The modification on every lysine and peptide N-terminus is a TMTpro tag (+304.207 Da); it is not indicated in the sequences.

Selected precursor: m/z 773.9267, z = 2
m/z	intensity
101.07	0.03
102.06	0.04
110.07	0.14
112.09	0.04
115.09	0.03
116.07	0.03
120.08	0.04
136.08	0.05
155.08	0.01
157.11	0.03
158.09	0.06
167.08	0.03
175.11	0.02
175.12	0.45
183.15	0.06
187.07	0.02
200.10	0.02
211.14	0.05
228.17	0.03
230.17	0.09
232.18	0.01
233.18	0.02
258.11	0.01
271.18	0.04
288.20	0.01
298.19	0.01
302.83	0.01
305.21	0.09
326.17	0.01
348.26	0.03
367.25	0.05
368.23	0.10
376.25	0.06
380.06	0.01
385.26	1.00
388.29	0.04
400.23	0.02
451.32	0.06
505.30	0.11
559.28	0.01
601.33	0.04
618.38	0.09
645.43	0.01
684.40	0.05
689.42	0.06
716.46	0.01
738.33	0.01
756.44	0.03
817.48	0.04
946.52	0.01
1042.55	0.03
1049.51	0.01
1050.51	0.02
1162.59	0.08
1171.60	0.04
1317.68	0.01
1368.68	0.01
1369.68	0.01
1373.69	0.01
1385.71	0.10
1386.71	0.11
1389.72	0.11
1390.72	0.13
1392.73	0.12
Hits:
1. AELAQETDPLR - very strong
Modified residues: only the fixed ones
Molecular formula: C60[13C]7H112N16[15N]2O23
Theoretical neutral mass: 1545.8323 Da
Mass error: +4.2 ppm
Share of listed intensity explained: 65%
Bond coverage: 9 of 10
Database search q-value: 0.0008
Source protein: DNA polymerase delta catalytic subunit (Pold1, P52431)
Position in protein: 670-680
Annotated peaks: 101.07 imm. Q; 102.06 imm. E; 112.09 imm. R-NH3; 157.11 y1-H2O; 158.09 y1-NH3; 175.12 y1; 183.15 int PL-CO; 200.10 int AQ; 211.14 int PL; 258.11 int QE; 271.18 y2-NH3; 288.20 y2; 305.21 tag ion; 326.17 int DPL; 348.26 a1; 367.25 y3-H2O; 368.23 y3-NH3; 376.25 b1; 385.26 y3; 505.30 b2; 601.33 y5; 618.38 b3; 689.42 b4; 817.48 b5; 946.52 b6; 1042.55 y9; 1162.59 b8; 1171.60 y10

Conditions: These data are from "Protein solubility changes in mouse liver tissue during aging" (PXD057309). The sample is from Mus musculus. Sample conditions: run type: fraction series; material: liver; fraction: 15. Protease for the digest: trypsin. Instrument: Orbitrap Exploris 480, HCD.